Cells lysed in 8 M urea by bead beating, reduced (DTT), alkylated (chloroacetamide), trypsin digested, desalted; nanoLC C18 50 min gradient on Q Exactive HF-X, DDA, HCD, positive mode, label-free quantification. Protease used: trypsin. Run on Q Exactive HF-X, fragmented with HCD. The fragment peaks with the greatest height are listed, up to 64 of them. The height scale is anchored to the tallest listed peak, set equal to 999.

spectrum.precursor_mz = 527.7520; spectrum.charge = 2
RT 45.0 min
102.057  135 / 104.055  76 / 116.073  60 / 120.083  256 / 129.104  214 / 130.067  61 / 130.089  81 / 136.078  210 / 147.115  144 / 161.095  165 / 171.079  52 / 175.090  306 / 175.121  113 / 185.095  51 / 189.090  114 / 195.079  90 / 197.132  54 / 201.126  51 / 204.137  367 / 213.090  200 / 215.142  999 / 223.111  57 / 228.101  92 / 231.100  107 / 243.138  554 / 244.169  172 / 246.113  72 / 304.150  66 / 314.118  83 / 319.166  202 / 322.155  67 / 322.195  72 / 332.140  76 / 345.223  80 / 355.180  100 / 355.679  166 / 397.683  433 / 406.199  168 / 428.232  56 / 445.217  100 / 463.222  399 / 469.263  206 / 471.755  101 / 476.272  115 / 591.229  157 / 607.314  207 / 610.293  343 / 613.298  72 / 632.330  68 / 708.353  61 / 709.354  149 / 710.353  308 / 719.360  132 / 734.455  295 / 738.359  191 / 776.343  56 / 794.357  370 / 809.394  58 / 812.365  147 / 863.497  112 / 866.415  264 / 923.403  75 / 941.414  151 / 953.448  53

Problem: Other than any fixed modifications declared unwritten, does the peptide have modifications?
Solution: No modification to report.

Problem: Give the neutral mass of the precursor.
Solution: Computed: 1053.489 Da. Method: (m/z − 1.00728) × 2.

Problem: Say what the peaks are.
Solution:
mz,ion
175.121,y(1)+ +R
476.272,y(4)+ +MLG
607.314,y(5)+ +M
738.359,y(6)+ +M
809.394,y(7)+ +A
866.415,y(8)+ +G
953.448,y(9)+ +S
189.090,b(2)+ +TS
246.113,b(3)+ +G
171.079,b(2)-H2O+
228.101,b(3)-H2O+
161.095,a(2)+
104.055,imm M

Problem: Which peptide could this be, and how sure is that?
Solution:
#1 TSGAMMMLGR (confidence 0.99)

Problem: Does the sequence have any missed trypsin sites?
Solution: Missed cleavages: none.

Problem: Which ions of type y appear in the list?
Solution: y1, y4, y5, y6, y7, y8 and y9.